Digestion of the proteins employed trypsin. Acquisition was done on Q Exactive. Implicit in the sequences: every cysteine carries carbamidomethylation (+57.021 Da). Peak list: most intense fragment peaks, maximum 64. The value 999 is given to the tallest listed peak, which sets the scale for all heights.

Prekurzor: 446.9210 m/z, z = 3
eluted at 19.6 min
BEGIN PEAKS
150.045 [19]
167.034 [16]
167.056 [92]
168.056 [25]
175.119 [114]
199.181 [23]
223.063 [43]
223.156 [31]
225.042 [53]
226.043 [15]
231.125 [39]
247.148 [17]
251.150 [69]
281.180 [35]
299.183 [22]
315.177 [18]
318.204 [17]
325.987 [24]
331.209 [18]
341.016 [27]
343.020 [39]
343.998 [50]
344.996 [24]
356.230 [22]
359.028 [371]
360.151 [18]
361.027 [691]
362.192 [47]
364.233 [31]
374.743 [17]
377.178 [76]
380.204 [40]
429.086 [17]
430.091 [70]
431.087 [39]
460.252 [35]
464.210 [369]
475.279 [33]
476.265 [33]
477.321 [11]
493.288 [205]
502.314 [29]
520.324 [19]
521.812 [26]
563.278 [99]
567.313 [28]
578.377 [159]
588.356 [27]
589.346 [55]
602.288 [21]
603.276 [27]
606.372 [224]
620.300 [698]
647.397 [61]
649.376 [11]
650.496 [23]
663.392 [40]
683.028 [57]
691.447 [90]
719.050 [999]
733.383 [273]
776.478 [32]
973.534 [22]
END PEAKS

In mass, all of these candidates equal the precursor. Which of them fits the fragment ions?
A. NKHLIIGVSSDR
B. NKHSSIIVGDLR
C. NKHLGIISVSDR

The answer is A, NKHLIIGVSSDR. The b and y ion matches total 11 for A, 3 for B and 8 for C.

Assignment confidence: confident, 99%
Explained peaks:
  175.12 y1
  377.18 y3
  464.21 y4
  563.28 y5
  620.30 y6
  733.38 y7
  380.20 b3
  493.29 b4
  247.15 b4^2
  606.37 b5
  776.48 b7
  360.15 y3-NH3
  602.29 y6-H2O
  603.28 y6-NH3
  362.19 b3-H2O
  475.28 b4-H2O
  476.27 b4-NH3
  588.36 b5-H2O
  589.35 b5-NH3
  578.38 a5
  223.16 internal HL-CO
  251.15 internal HL
  364.23 internal HLI
  477.32 internal HLII